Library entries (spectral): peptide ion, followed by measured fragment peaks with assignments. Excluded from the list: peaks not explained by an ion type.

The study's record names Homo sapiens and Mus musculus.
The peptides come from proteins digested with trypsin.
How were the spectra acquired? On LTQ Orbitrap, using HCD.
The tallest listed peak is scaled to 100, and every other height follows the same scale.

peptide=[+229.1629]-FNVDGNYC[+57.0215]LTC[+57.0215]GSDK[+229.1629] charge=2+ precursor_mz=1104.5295
m/z: 133.043; Int: 2 (imm(C(cam)))
m/z: 136.075; Int: 3 (imm(Y))
m/z: 230.170; Int: 100 (tag ion)
m/z: 287.098; Int: 2 (internal DGN)
m/z: 324.101; Int: 2 (internal YC[+57.0215])
m/z: 335.134; Int: 2 (internal GNY)
m/z: 349.243; Int: 15 (a1+)
m/z: 359.249; Int: 2 (y1-NH3+)
m/z: 375.169; Int: 2 (internal C[+57.0215]LT)
m/z: 376.275; Int: 46 (y1+)
m/z: 377.238; Int: 24 (b1+)
m/z: 463.286; Int: 10 (a2+)
m/z: 491.280; Int: 36 (b2+)
m/z: 491.302; Int: 4 (y2+)
m/z: 562.354; Int: 16 (a3+)
m/z: 578.333; Int: 6 (y3+)
m/z: 590.349; Int: 10 (b3+)
m/z: 635.355; Int: 13 (y4+)
m/z: 688.350; Int: 2 (b4-NH3+)
m/z: 705.375; Int: 45 (b4+)
m/z: 762.396; Int: 7 (b5+)
m/z: 778.357; Int: 2 (y5-NH3+)
m/z: 795.385; Int: 13 (y5+)
m/z: 848.444; Int: 8 (a6+)
m/z: 859.415; Int: 2 (b6-NH3+)
m/z: 876.439; Int: 22 (b6+)
m/z: 896.432; Int: 16 (y6+)
m/z: 1009.516; Int: 7 (y7+)
m/z: 1011.507; Int: 8 (a7+)
m/z: 1039.501; Int: 8 (b7+)
m/z: 1169.545; Int: 6 (y8+)
m/z: 1171.536; Int: 8 (a8+)
m/z: 1199.531; Int: 9 (b8+)
m/z: 1284.619; Int: 3 (a9+)
m/z: 1312.615; Int: 3 (b9+)
m/z: 1332.608; Int: 4 (y9+)
m/z: 1413.657; Int: 2 (b10+)
m/z: 1503.671; Int: 5 (y11+)
m/z: 1618.695; Int: 2 (y12+)
P(correct): 99%

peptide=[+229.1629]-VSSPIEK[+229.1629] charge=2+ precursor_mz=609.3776
m/z: 183.149; Int: 4 (internal PI-CO)
m/z: 211.144; Int: 3 (internal PI)
m/z: 230.170; Int: 100 (tag ion)
m/z: 301.244; Int: 29 (a1+)
m/z: 329.239; Int: 27 (b1+)
m/z: 340.186; Int: 4 (internal PIE)
m/z: 376.276; Int: 38 (y1+)
m/z: 388.276; Int: 4 (a2+)
m/z: 416.271; Int: 22 (b2+)
m/z: 475.308; Int: 11 (a3+)
m/z: 485.292; Int: 7 (b3-H2O+)
m/z: 487.308; Int: 3 (y2-H2O+)
m/z: 503.303; Int: 28 (b3+)
m/z: 505.318; Int: 24 (y2+)
m/z: 582.345; Int: 3 (b4-H2O+)
m/z: 600.359; Int: 4 (b4+)
m/z: 618.402; Int: 5 (y3+)
m/z: 685.444; Int: 8 (a5+)
m/z: 713.440; Int: 11 (b5+)
m/z: 715.455; Int: 50 (y4+)
m/z: 802.486; Int: 17 (y5+)
m/z: 814.487; Int: 4 (a6+)
m/z: 842.481; Int: 15 (b6+)
m/z: 889.518; Int: 45 (y6+)
P(correct): 99%

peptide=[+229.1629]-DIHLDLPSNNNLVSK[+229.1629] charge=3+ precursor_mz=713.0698
m/z: 110.071; Int: 12 (imm(H))
m/z: 157.097; Int: 4 (internal PS-CO)
m/z: 185.092; Int: 5 (internal PS)
m/z: 229.093; Int: 8 (internal NN)
m/z: 229.118; Int: 4 (internal LD)
m/z: 230.170; Int: 30 (tag ion)
m/z: 251.150; Int: 5 (internal IH)
m/z: 281.124; Int: 3 (internal PSN-H2O)
m/z: 298.173; Int: 33 (b3++)
m/z: 299.134; Int: 6 (internal PSN)
m/z: 345.197; Int: 33 (b1+)
m/z: 354.715; Int: 6 (b4++)
m/z: 366.176; Int: 6 (internal HLD)
m/z: 376.275; Int: 23 (y1+)
m/z: 412.228; Int: 100 (b5++)
m/z: 413.177; Int: 8 (internal PSNN)
m/z: 430.286; Int: 13 (a2+)
m/z: 458.281; Int: 40 (b2+)
m/z: 463.307; Int: 85 (y2+)
m/z: 468.770; Int: 15 (b6++)
m/z: 479.260; Int: 6 (internal IHLD)
m/z: 517.296; Int: 7 (b7++)
m/z: 527.220; Int: 5 (internal PSNNN)
m/z: 562.375; Int: 65 (y3+)
m/z: 567.344; Int: 11 (a3+)
m/z: 595.339; Int: 46 (b3+)
m/z: 640.303; Int: 4 (internal PSNNNL)
m/z: 675.459; Int: 19 (y4+)
m/z: 680.428; Int: 3 (a4+)
m/z: 708.423; Int: 15 (b4+)
m/z: 789.501; Int: 10 (y5+)
m/z: 823.449; Int: 89 (b5+)
m/z: 903.544; Int: 4 (y6+)
m/z: 908.537; Int: 9 (a6+)
m/z: 936.533; Int: 30 (b6+)
m/z: 1104.617; Int: 4 (y8+)
P(correct): 99%